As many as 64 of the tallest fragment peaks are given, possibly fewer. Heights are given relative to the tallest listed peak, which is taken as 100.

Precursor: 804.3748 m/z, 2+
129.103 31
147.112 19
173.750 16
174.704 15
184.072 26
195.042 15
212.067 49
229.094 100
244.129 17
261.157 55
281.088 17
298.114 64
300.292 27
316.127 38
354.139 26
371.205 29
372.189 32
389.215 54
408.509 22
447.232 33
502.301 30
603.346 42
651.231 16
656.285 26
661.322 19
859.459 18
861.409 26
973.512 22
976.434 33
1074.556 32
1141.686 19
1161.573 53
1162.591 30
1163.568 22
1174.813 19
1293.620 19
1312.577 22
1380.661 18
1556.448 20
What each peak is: 147.112 is y1 +K, 261.157 is y2 +N, 389.215 is y3 +Q, 502.301 is y4 +I, 603.346 is y5 +T, 859.459 is y7 +QQ, 973.512 is y8 +N, 1074.556 is y9 +T, 1161.573 is y10 +S, 229.094 is b2 +NN, 316.127 is b3 +S, 129.103 is y1-H2O, 244.129 is y2-NH3, 371.205 is y3-H2O, 372.189 is y3-NH3, 212.067 is b2-NH3, 298.114 is b3-H2O
Peptide: NNSMSTNQQTIQNK
Estimated confidence: high, 99%
Other contenders: n/a
Chemical formula: C62H106N22O26S; Calculated mass: 1606.7369 Da; Matched intensity: 58%; Bond coverage: 11 of 13; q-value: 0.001; Source protein: Uncharacterized protein (PF3D7_1036900, A0A143ZYL5); Location: 1452-1465; Species: Plasmodium falciparum

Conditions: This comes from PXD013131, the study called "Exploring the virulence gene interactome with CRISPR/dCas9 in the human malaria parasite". Organism: Plasmodium falciparum 3D7. Recorded for this sample: strain: 3D7. Protease used: trypsin. Instrument and fragmentation method: Q Exactive HF-X, HCD.